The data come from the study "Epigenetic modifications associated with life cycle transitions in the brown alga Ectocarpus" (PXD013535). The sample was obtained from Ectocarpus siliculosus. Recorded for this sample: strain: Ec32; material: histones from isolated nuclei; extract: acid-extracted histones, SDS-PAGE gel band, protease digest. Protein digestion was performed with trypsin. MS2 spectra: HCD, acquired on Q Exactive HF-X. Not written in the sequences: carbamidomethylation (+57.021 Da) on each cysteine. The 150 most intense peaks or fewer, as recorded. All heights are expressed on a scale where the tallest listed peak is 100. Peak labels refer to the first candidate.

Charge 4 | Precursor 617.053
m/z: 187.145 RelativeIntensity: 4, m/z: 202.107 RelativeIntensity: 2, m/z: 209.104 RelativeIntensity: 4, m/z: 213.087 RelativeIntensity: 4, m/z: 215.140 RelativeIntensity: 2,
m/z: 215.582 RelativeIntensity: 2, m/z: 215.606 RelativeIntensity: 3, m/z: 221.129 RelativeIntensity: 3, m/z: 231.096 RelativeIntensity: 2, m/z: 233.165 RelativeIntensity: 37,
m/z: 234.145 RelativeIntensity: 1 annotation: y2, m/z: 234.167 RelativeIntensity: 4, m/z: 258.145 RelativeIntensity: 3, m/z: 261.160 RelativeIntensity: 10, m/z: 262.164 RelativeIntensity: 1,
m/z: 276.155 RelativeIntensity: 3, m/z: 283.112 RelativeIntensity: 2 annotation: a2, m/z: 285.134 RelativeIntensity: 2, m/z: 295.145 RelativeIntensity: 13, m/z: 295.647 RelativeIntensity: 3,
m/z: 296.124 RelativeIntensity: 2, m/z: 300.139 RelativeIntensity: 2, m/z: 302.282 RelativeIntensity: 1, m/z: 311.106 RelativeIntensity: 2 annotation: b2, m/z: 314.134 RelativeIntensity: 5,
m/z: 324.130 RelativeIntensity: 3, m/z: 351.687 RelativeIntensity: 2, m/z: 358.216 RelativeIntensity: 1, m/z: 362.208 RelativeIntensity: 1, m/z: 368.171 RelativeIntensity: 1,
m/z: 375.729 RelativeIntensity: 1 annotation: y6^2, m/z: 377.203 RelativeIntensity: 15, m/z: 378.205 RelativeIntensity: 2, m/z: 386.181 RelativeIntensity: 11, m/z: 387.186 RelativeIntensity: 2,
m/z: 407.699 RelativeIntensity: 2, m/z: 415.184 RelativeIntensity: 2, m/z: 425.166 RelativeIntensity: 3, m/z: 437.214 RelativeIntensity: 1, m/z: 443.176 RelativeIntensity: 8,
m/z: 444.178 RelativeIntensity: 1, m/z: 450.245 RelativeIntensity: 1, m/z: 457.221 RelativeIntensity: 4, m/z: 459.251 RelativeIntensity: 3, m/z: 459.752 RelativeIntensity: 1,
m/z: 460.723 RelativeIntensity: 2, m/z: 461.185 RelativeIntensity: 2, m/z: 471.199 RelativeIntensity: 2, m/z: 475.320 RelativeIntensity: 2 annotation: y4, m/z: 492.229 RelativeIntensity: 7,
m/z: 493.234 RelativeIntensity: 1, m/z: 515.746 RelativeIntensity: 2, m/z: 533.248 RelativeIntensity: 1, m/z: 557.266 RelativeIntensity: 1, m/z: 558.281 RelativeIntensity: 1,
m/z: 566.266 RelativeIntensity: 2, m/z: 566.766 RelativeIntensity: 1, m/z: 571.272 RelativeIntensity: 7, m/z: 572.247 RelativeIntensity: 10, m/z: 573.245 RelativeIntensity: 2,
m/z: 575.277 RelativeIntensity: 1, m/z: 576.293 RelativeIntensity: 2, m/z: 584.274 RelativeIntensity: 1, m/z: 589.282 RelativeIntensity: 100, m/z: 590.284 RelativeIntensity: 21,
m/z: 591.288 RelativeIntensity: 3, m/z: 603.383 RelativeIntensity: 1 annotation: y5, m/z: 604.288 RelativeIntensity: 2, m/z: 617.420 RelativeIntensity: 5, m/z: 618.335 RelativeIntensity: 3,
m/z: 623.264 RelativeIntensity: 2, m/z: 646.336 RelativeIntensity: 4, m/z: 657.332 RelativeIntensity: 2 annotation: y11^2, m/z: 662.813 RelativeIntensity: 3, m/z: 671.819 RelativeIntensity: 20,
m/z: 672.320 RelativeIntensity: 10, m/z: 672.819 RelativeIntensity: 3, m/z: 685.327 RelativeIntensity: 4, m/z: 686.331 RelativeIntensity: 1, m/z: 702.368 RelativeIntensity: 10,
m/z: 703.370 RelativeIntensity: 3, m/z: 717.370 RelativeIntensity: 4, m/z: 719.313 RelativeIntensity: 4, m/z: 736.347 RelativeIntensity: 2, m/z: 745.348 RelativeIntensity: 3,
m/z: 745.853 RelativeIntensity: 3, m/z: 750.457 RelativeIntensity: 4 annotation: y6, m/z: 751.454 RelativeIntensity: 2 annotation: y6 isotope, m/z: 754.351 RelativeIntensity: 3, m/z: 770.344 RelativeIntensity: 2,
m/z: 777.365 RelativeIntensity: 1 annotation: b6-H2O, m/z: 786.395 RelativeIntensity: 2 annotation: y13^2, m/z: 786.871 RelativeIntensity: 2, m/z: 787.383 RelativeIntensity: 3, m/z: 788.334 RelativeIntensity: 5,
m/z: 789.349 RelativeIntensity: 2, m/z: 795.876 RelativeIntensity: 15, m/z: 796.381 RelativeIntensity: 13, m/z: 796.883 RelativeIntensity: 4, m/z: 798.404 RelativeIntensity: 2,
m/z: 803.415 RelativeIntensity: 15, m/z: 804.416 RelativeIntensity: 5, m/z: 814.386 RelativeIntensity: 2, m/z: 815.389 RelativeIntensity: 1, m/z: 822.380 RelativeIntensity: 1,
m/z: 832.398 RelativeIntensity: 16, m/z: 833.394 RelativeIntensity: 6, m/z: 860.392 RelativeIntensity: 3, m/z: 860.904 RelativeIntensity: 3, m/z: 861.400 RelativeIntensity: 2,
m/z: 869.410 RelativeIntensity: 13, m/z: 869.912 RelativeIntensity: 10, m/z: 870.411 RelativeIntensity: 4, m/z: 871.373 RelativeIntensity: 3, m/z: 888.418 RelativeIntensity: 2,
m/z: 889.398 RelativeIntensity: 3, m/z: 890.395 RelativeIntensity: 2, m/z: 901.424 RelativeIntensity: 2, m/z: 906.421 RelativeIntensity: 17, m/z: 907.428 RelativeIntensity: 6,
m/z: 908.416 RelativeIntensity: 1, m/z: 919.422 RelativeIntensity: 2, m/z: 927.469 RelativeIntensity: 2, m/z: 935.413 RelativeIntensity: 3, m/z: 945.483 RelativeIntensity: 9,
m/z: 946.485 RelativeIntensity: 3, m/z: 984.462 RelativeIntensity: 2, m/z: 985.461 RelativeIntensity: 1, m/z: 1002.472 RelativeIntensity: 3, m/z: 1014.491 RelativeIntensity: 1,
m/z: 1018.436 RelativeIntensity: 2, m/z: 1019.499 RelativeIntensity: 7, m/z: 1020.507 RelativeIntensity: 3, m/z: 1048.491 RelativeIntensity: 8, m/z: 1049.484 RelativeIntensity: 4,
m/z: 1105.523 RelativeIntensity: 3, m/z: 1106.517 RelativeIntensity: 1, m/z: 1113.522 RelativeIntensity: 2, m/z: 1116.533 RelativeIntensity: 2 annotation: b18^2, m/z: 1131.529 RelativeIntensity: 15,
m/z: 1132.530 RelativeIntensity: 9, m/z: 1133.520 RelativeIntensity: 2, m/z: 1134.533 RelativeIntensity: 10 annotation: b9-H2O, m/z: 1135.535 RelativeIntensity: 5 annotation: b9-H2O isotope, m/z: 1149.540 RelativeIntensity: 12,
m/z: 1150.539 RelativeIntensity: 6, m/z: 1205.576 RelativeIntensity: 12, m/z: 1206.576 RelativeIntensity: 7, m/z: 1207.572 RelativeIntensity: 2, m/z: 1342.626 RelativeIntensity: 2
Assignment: M[+15.9949]YIQDKVEEYGDEVFQKLSK
How sure: 0.90
Modifications: oxidation on M1 | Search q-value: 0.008 | Organism: Ectocarpus siliculosus | Observed mass: 2464.183 Da